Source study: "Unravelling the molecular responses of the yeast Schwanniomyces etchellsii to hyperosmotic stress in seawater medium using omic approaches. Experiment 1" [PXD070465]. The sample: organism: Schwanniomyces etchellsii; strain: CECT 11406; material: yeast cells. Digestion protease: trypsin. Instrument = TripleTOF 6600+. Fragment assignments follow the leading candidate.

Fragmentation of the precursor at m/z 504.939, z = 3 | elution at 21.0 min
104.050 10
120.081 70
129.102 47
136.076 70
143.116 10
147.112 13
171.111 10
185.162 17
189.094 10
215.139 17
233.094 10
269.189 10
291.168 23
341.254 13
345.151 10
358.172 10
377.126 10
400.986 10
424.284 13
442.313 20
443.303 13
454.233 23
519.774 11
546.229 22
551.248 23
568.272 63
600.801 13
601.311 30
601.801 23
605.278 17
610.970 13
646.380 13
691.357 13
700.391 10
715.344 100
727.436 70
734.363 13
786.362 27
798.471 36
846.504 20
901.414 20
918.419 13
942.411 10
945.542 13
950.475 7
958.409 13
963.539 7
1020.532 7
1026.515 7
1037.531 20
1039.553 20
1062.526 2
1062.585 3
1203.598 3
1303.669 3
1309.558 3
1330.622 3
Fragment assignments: [(120.081, "imm(F)"), (129.102, "y1-H2O"), (136.076, "imm(Y)"), (147.112, "y1"), (215.139, "internal-TL"), (269.189, "b5-H2O^2"), (291.168, "y3"), (341.254, "b3"), (358.172, "y6^2"), (424.284, "b4-H2O"), (454.233, "y4"), (551.248, "y5-NH3"), (568.272, "y5"), (715.344, "y6"), (727.436, "b7"), (798.471, "b8"), (901.414, "y8"), (945.542, "b9"), (958.409, "y9")]
Top hit: KIVTLGDAFNYSGK (confidence 99%)
Modified residues: none
Formula: C69H109N17O21
Calculated monoisotopic mass: 1511.7984 Da
Cleavages seen: 9 of 13
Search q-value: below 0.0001